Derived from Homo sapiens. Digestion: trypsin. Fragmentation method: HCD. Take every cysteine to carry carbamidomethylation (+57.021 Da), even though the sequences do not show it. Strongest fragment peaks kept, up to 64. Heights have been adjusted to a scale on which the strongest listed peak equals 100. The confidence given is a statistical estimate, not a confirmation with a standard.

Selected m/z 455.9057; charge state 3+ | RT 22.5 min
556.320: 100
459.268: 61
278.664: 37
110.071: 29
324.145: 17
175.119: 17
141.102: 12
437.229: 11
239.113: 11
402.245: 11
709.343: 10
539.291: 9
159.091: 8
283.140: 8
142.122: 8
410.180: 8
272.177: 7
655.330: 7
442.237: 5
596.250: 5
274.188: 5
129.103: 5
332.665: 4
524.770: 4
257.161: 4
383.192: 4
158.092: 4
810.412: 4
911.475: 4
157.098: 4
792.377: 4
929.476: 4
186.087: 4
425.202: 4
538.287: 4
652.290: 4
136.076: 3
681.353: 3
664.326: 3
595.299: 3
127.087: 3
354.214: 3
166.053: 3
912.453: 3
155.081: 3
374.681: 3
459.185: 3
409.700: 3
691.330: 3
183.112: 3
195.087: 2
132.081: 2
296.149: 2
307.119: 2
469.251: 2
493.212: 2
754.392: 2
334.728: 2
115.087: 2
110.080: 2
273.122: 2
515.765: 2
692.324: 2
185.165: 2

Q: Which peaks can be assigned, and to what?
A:
175.119	y(1)
274.188	y(2)
402.245	y(3)
459.268	y(4)
556.320	y(5)
278.664	y(5)^2+
929.476	y(9)
437.229	b(3)
595.299	b(5)
709.343	b(6)
158.092	y(1)-NH3
257.161	y(2)-NH3
442.237	y(4)-NH3
539.291	y(5)-NH3
911.475	y(9)-H2O
912.453	y(9)-NH3
524.770	y(10)-H2O^2+
691.330	b(6)-H2O
792.377	b(7)-H2O
272.177	a(2)
127.087	internal PG-CO
155.081	internal PG
186.087	internal GQ
239.113	internal HT
273.122	internal TGN
283.140	internal PGQ
296.149	internal WH-CO
324.145	internal WH
410.180	internal HTGN
110.071	H immonium
159.091	W immonium

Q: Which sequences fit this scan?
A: LWHTGNTPGQVR [confident, 99%]

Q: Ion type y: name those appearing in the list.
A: y1, y2, y3, y4, y5 and y9.